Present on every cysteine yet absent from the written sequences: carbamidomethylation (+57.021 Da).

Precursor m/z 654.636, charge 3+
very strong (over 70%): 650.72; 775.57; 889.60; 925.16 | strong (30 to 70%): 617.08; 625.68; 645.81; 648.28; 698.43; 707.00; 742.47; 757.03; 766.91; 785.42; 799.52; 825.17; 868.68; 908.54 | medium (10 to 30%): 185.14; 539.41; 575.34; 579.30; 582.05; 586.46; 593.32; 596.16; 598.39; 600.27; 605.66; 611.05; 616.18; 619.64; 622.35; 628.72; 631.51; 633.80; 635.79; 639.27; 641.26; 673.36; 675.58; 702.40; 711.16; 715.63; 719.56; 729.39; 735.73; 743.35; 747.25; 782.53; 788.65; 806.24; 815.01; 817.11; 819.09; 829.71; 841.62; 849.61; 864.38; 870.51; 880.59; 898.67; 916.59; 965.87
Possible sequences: {"LAEVHQQECCQRFEK": "almost certain, 99%"}
PTMs: only the fixed ones
Formula: C81H128N26O27S2
Calculated mass: 1960.8884 Da
Matched intensity: 27%
Protein's organism: Pogona vitticeps
Residues the ladder does not order: E8-C10, R12-E14
Peak annotations: 185.14 = b2 | 539.41 = b9-H2O++ | 579.30 = y4 | 617.08 = y14+++ | 628.72 = b10++ | 707.00 = y10++ | 775.57 = y11++ | 806.24 = b7 | 825.17 = y12++ | 889.60 = y13++ | 908.54 = b14++ | 925.16 = y14++

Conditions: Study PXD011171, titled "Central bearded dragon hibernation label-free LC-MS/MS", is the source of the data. The sample was sourced from Pogona vitticeps. The peptides come from proteins digested with trypsin. The mass spectrometer was Orbitrap Fusion Lumos. MS2 resolution: low (0.5 m/z tolerance).